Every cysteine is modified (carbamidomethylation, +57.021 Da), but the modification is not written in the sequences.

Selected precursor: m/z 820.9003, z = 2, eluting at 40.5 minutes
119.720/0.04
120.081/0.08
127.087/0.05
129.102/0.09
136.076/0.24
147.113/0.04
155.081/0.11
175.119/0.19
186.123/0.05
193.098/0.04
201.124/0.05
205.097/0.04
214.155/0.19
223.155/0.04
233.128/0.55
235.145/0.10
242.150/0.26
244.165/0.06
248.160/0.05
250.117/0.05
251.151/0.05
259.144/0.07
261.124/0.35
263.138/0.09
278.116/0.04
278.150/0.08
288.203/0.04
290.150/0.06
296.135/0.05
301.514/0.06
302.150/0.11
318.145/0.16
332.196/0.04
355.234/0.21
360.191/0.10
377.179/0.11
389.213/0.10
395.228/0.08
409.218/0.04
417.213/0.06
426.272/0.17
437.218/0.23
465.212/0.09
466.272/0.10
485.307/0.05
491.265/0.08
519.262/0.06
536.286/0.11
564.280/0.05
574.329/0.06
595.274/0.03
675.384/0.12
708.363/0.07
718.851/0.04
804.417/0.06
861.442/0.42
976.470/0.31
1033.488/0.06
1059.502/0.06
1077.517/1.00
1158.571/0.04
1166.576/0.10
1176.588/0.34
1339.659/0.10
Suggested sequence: FGPYVTDGETNATLR [0.99]
Modified residues: none | Elemental formula: C72H109N19O25 | Calculated monoisotopic mass: 1639.7842 Da | Precursor error: +1.1 ppm | Share of listed intensity explained: 67% | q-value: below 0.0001 | From protein: DNA topoisomerase 1 (topA, A0ABY6I9D3) | Location: 846-860 | Order not fixed by the main ion series: F1-G2, N11-T13
Fragment annotation: 120.081 imm. F; 127.087 internal-GP-CO; 136.076 imm. Y; 155.081 internal-GP; 175.119 y1+; 201.124 internal-VT; 205.097 b2+; 233.128 internal-PY-CO; 235.145 internal-YV-CO; 261.124 internal-PY; 263.138 internal-YV; 288.203 y2+; 302.150 b3+; 318.145 internal-GPY; 360.191 internal-PYV; 417.213 internal-GPYV; 437.218 a4+; 465.212 b4+; 536.286 a5+; 564.280 b5+; 574.329 y5+; 675.384 y6+; 718.851 y13++; 804.417 y7+; 861.442 y8+; 976.470 y9+; 1059.502 y10-H2O+; 1077.517 y10+; 1158.571 y11-H2O+; 1176.588 y11+; 1339.659 y12+

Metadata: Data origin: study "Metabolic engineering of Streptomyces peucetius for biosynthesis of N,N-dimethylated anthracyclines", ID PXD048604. Biological source: Streptomyces peucetius subsp. caesius. The peptides result from digestion with trypsin. The peptide ions were fragmented by HCD; the mass spectrometer was Q Exactive HF.